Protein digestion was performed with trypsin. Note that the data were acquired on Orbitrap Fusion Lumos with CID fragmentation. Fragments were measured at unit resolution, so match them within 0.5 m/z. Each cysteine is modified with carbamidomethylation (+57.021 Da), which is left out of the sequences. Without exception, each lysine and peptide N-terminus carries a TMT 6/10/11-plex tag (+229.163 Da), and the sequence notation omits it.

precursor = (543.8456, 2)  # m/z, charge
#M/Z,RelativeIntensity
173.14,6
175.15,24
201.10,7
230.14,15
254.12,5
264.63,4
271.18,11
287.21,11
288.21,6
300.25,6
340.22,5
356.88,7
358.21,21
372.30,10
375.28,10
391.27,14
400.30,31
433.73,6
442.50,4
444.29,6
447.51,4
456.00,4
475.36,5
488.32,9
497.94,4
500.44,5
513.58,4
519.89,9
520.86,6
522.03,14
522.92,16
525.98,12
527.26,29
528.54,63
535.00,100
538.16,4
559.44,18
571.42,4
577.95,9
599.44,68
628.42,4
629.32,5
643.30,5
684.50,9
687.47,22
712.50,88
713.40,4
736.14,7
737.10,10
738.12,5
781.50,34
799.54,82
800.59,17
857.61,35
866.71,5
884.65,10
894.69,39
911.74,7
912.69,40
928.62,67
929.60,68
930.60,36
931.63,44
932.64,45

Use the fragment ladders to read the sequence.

With a charge of 2+, the precursor at m/z 543.8456 amounts to 1085.677 Da as a neutral molecule.

y ladder as read from the C-terminus, with water plus a proton (19.018) as the base:
y1 175.15: +156.13 = R
y2 288.21: +113.06 = L/I
y3 375.28: +87.07 = S
y4 488.32: +113.04 = L/I
y5 559.44: +71.12 = A
y6 687.47: +128.03 = Q
y7 800.59: +113.12 = L/I
From: last y ion; to: whole peptide (MH+); difference: 286.09 = G with the terminal +229.16

b series, N-terminal end first, starting from the mass of a proton (1.007):
b1 287.21: +286.20 = G with the terminal +229.16
b2 400.30: +113.09 = L/I
b3 528.54: +128.24 = Q
b4 599.44: +70.90 = A
b5 712.50: +113.06 = L/I
b6 799.54: +87.04 = S
b7 912.69: +113.15 = L/I
What is left from the last b ion to MH+ less water: 155.98 = R

The sequence assigned to this spectrum is GLQALSLR, and its computed mass is 1085.676 Da. The steps do not tell L from I, so the letters chosen there are not shown by the ladders.

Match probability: 0.99
Matched peaks:
  175.15 y1
  271.18 y2-NH3 or y5-H2O^2
  287.21 b1
  288.21 y2
  358.21 y3-NH3
  372.30 a2
  375.28 y3
  400.30 b2
  488.32 y4
  500.44 a3
  528.54 b3
  535.00 prec-H2O^2
  559.44 y5
  571.42 a4
  599.44 b4
  684.50 a5
  687.47 y6
  712.50 b5
  713.40 b5 iso1
  781.50 b6-H2O
  799.54 b6
  800.59 y7
  884.65 a7
  912.69 b7